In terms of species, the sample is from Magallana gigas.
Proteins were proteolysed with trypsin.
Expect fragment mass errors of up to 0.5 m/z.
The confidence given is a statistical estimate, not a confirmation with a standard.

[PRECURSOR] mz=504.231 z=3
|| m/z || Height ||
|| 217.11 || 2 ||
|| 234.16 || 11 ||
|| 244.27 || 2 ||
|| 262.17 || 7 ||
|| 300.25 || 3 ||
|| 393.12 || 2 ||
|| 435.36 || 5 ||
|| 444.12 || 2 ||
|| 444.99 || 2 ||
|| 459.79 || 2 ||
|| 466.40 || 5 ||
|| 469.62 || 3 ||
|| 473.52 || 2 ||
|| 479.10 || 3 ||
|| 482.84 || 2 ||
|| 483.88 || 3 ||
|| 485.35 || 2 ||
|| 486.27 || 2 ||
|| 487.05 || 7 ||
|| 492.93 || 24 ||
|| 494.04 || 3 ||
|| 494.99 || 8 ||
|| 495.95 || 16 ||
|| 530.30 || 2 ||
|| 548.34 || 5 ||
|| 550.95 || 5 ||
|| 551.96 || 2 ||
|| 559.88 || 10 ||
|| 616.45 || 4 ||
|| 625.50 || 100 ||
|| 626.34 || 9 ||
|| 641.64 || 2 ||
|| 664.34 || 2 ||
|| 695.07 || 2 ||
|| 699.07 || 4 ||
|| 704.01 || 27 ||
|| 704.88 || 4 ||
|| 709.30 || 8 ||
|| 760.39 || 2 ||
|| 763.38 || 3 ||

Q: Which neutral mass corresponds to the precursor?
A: M = (m/z − 1.00728) × 3 = 1509.671 Da.

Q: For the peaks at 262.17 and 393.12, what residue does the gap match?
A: The gap comes to 130.95. The residue that fits is methionine (M), residue mass 131.04.

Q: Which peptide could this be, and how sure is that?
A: NFMQSHSMISSNK (prob. 99%)

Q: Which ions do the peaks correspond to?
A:
234.16	a2
262.17	b2
393.12	b3
435.36	y4
495.95	y9^2
548.34	y5
559.88	y10^2
625.50	y11^2
699.07	y12^2

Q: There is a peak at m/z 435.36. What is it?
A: The peak at m/z 435.36 is y4: the last 4 residues (SSNK), charge 1+.

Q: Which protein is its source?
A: Basigin (CGI_10013707, K1Q7U7), residues 63 to 75.

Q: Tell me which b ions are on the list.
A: b2 and b3.

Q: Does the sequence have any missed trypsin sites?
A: There are none.